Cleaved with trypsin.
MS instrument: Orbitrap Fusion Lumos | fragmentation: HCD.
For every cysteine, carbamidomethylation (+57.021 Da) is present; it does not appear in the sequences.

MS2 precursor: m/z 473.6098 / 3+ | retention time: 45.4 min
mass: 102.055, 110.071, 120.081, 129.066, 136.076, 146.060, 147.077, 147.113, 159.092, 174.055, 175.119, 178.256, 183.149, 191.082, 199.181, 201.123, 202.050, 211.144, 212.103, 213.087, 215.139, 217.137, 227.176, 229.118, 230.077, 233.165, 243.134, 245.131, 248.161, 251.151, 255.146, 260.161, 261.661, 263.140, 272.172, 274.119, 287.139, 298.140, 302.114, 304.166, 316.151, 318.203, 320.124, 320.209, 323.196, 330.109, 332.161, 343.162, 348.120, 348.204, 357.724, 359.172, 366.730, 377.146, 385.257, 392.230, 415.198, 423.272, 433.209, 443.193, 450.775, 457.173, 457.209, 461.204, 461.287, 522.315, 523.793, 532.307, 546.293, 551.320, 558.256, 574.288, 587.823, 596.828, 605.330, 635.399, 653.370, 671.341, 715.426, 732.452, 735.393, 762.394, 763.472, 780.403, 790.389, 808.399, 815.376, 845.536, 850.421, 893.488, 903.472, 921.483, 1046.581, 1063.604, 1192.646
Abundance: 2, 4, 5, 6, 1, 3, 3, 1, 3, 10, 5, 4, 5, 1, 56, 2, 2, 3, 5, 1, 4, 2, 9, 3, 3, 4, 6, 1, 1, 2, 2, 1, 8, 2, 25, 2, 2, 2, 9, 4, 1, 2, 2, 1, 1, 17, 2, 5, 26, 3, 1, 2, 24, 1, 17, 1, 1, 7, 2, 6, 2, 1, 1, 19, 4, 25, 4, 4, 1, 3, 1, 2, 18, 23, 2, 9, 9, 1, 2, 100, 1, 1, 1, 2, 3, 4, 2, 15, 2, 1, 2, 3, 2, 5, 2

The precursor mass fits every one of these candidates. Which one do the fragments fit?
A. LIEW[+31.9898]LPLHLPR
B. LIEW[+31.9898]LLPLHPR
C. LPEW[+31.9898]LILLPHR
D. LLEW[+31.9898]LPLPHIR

It is A, LIEW[+31.9898]LPLHLPR. Matches (b and y ions) = 18 for A, 15 for B, 9 for C and 16 for D.

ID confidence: probable
Fragment ions:
102.06	imm(E)
110.07	imm(H)
159.09	imm(W)
175.12	y1
183.15	int(LP-28)
199.18	a2
211.14	int(LP)
215.14	int(IE-28)
227.18	b2
243.13	int(IE)
251.15	int(LH)
255.15	y2-17
261.66	y4^2
272.17	y2
304.17	int(W[+31.9898]L-28)
318.20	y5^2
320.12	int(EW[+31.9898]-28)
330.11	int(EW[+31.9898]-18)
332.16	int(W[+31.9898]L)
348.12	int(EW[+31.9898])
348.20	int(PLH)
366.73	y6^2
385.26	y3
423.27	y7^2
443.19	int(IEW[+31.9898]-18)
461.20	int(IEW[+31.9898])
461.29	int(LPLH)
522.32	y4
523.79	y8-17^2
532.31	y8^2
546.29	a4
558.26	int(EW[+31.9898]LP)
574.29	b4
587.82	y9-18^2
596.83	y9^2
635.40	y5
653.37	y10^2
715.43	y6-17
732.45	y6
845.54	y7
1046.58	y8-17
1063.60	y8
1192.65	y9